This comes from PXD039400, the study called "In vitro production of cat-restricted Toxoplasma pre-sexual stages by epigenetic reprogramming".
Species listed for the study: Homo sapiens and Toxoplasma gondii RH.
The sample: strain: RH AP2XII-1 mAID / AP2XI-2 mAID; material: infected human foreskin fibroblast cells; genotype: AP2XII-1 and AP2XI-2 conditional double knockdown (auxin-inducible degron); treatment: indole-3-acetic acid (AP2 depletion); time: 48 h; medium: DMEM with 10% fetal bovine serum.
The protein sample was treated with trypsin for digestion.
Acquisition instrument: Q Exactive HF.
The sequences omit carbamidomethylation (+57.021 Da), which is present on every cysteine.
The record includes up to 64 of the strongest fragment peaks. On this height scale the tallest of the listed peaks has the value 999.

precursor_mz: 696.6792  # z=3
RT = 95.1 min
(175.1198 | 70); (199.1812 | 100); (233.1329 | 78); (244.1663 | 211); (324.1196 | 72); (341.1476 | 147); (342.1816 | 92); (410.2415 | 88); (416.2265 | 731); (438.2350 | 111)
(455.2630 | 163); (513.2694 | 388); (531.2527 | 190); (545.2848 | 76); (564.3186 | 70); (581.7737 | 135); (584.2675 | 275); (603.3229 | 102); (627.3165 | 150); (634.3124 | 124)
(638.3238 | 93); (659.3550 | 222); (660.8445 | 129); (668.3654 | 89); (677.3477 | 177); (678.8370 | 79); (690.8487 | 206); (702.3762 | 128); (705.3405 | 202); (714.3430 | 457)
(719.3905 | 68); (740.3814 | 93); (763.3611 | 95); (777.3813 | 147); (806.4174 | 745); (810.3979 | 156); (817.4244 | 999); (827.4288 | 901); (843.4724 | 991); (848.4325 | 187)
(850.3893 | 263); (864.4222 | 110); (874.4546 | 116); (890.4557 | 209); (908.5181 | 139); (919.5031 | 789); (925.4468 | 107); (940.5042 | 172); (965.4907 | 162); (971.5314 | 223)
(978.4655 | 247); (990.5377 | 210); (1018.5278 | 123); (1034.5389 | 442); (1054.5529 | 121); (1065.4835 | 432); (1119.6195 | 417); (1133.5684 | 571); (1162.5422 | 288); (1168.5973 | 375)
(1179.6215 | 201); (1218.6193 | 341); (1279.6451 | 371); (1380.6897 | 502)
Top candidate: NPENPGVTCSIIFKDPSGR (99%)
Modifications: only the fixed ones; Calculated mass: 2087.0106 Da; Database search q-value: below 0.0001; Measured neutral mass: 2087.016 Da
Ion assignments: 175.1198 [y1], 416.2265 [y4], 531.2527 [y5], 659.3550 [y6], 806.4174 [y7], 919.5031 [y8], 1119.6195 [y10], 1279.6451 [y11], 1380.6897 [y12], 690.8487 [y12^2], 740.3814 [y13^2], 817.4244 [y15^2], 874.4546 [y16^2], 341.1476 [b3], 324.1196 [b3-NH3]